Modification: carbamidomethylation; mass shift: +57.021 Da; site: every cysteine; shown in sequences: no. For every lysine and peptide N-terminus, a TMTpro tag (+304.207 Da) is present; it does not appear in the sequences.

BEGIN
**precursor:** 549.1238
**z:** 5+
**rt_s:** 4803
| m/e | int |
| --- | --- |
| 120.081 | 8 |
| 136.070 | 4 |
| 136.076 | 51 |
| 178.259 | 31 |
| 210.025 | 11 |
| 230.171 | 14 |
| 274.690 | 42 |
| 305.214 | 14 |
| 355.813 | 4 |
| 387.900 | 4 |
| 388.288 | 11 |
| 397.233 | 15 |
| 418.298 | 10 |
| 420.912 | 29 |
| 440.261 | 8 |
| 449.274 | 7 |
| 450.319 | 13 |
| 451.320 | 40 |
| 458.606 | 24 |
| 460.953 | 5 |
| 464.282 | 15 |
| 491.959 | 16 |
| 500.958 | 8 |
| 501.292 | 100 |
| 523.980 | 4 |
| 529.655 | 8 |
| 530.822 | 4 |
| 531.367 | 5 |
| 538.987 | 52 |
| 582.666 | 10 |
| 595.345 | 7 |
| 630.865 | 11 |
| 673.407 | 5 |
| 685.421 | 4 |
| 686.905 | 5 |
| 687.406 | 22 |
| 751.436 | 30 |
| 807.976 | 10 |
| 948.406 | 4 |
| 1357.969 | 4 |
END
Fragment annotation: y1 = 451.320, y2 2+ = 274.690, b4 2+ = 530.822, b5 2+ = 595.345, b5 3+ = 397.233, b6 2+ = 630.865, b6 3+ = 420.912, b7 2+ = 687.406, b7 3+ = 458.606, b8 2+ = 751.436, b8 3+ = 501.292, b9 2+ = 807.976, b9 3+ = 538.987, b10 3+ = 582.666, Y immonium = 136.076, cleaved tag = 305.214
Leading candidate: GHEKEALQLMATYLPK [99%]
PTMs: only the fixed ones
Theoretical neutral mass: 2740.5767 Da
Mass error: +2.1 ppm
Bonds covered: 9 of 15
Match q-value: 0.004
From protein: 26S proteasome non-ATPase regulatory subunit 1 (Psmd1, Q3TXS7)
Order not fixed by the main ion series: G1-K4, A11-L14

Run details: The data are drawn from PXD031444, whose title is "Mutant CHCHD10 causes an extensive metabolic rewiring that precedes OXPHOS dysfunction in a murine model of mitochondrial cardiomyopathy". The biological source of the sample is Mus musculus. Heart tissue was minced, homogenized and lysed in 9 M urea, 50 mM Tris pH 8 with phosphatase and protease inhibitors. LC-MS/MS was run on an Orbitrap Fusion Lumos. Sample conditions: material: heart. Digest: trypsin. Precursors were fragmented using HCD; instrument: Orbitrap Fusion Lumos.